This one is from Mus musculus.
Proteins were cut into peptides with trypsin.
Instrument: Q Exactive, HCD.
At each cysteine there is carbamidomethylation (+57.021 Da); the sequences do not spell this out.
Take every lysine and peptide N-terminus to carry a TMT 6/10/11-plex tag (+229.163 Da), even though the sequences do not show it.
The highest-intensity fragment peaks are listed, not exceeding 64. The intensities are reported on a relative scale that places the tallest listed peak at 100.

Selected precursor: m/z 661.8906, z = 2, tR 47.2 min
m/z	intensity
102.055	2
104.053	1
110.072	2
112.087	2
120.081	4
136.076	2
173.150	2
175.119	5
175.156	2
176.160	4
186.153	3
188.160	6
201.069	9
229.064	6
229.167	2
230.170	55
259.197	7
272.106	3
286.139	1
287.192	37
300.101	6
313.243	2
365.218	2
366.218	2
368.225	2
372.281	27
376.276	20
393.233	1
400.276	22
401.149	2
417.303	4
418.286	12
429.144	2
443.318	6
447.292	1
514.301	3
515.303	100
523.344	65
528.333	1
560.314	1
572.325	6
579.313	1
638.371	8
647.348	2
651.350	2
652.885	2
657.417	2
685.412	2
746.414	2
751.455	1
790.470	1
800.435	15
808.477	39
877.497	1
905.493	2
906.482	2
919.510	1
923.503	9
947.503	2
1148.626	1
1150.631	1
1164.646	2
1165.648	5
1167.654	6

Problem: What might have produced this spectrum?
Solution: GIN[+0.9840]GIDFK
Estimated confidence: very strong, 99%

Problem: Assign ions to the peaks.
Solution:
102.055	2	?
104.053	1	?
110.072	2	?
112.087	2	?
120.081	4	immonium F
136.076	2	?
173.150	2	?
175.119	5	?
175.156	2	?
176.160	4	?
186.153	3	?
188.160	6	?
201.069	9	?
229.064	6	?
229.167	2	?
230.170	55	tag ion
259.197	7	a1
272.106	3	?
286.139	1	internal IN[+0.9840]G
287.192	37	b1
300.101	6	?
313.243	2	?
365.218	2	?
366.218	2	?
368.225	2	?
372.281	27	a2
376.276	20	y1
393.233	1	?
400.276	22	b2
401.149	2	?
417.303	4	?
418.286	12	?
429.144	2	?
443.318	6	?
447.292	1	?
514.301	3	?
515.303	100	b3
523.344	65	y2
528.333	1	?
560.314	1	?
572.325	6	b4
579.313	1	?
638.371	8	y3
647.348	2	?
651.350	2	?
652.885	2	precursor-H2O++
657.417	2	a5
685.412	2	b5
746.414	2	?
751.455	1	y4
790.470	1	y5-H2O
800.435	15	b6
808.477	39	y5
877.497	1	?
905.493	2	y6-H2O
906.482	2	y6-NH3
919.510	1	a7
923.503	9	y6
947.503	2	b7
1148.626	1	?
1150.631	1	?
1164.646	2	?
1165.648	5	?
1167.654	6	?

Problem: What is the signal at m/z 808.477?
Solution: m/z 808.477: y5, the last 5 residues (GIDFK), charge 1+.

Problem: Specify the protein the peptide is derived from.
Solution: Ceramide transfer protein (Cert1, Q9EQG9), residues 235 to 242.